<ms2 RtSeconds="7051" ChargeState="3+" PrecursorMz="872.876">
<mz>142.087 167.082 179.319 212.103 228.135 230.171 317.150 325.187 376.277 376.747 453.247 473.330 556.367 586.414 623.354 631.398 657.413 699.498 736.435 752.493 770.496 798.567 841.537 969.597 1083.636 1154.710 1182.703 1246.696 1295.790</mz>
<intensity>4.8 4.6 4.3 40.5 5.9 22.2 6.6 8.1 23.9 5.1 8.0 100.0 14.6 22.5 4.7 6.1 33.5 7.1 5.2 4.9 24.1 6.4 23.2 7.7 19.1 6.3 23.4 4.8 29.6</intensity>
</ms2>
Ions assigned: 376.277 [y1+ +K[+229.1629]]; 473.330 [y2+ +P]; 586.414 [y3+ +L]; 699.498 [y4+ +L]; 798.567 [y5+ +V]; 556.367 [b4+]; 657.413 [b5+ +T]; 770.496 [b6+ +I]; 841.537 [b7+ +A]; 969.597 [b8+ +Q]; 1083.636 [b10+ +GG]; 1182.703 [b11+ +V]; 1295.790 [b12+ +L]; 752.493 [b6-H2O+]; 1154.710 [a11+]; 212.103 [int PN]; 228.135 [int NI]; 325.187 [int LPN]; 453.247 [int PNIQ]; 623.354 [int PNIQAV]; 230.171 [cleaved tag]
Possible peptides:
- [+229.1629]-LGGVTIAQGGVLPNIQAVLLPK[+229.1629] (confidence 0.99)
Termini: one end was not made by the enzyme; Residues whose order the peaks leave open: L1-V4, P13-A17

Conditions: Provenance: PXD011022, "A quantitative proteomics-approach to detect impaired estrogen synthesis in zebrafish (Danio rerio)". Species: Danio rerio. Cleaved with trypsin. Measured on Q Exactive.